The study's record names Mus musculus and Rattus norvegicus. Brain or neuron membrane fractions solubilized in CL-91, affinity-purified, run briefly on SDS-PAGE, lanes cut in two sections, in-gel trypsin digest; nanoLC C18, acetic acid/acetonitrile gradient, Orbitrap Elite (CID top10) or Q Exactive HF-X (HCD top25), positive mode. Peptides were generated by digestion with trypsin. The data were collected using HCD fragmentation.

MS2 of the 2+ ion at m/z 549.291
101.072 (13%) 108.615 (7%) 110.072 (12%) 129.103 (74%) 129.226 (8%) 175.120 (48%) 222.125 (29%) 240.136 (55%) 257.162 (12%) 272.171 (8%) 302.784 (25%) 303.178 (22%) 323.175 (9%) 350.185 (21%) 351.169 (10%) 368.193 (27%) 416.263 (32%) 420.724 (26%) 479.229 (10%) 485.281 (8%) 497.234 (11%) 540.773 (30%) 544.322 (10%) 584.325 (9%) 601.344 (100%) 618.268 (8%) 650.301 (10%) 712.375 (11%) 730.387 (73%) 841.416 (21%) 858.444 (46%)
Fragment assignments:
101.072 → imm(Q)
175.120 → y1
222.125 → b2-H2O
240.136 → b2
257.162 → internal KQ
303.178 → y2
350.185 → b3-H2O
351.169 → b3-NH3
368.193 → b3
416.263 → y3
420.724 → y7-H2O²⁺
479.229 → b4-H2O
497.234 → b4
540.773 → prec-NH3²⁺
544.322 → y4
584.325 → y5-NH3
601.344 → y5
712.375 → y6-H2O
730.387 → y6
841.416 → y7-NH3
858.444 → y7
Proposed sequence: [Gln->pyro-Glu]-QKQEGQLQR
Chance of being right: 99%
Modifications: cyclisation to pyroglutamate on the N-terminus; Theoretical neutral mass: 1096.5625 Da; Matched intensity: 78%; Species: Rattus norvegicus; Precursor neutral mass: 1096.567 Da; Residues whose order the peaks leave open: Q1-K2